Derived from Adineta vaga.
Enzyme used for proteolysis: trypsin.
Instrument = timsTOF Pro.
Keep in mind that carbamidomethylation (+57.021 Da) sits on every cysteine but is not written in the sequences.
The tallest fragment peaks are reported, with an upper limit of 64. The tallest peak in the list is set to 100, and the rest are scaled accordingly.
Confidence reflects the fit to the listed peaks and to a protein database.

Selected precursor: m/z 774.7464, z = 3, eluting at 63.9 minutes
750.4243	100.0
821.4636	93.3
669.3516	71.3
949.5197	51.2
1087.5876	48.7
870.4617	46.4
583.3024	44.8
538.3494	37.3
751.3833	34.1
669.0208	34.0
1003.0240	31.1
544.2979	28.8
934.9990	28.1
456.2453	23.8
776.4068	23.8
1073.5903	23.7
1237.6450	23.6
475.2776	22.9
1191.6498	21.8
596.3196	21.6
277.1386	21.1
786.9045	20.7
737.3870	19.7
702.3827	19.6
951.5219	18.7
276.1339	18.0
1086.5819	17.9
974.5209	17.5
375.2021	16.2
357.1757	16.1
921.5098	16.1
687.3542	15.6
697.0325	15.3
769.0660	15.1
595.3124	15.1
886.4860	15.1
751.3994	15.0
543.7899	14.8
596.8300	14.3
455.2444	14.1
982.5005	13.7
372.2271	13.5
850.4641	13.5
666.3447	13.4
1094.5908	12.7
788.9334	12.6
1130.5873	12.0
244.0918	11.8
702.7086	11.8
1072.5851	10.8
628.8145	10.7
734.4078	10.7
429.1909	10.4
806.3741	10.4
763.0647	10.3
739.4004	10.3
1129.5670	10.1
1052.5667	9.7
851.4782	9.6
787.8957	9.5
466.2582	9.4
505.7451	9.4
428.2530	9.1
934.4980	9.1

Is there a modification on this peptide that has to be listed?
Affirmative: deamidation on N15.

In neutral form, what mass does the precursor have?
It is 2321.217 Da, since (m/z − 1.00728) × 3 gives that value.

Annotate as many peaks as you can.
internal HQY 429.19 | b4 455.24 | b8^2 505.75 | y4 538.35 | y9^2 543.79 | b5 583.30 | y16^3 669.02 | y16^3 isotope 669.35 | b11^2 687.35 | y6 750.42 | b12^2 751.38 | precursor-NH3^3 769.07 | b13^2 786.90 | y13^2 788.93 | y7 821.46 | y14^2 870.46 | y15^2 934.50 | y8 949.52 | y16^2 1003.02 | y17^2 1052.57 | y9 1086.58

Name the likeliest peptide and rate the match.
1) AFVHQYYTLLHQAPN[Deamidated]LLHR (98%)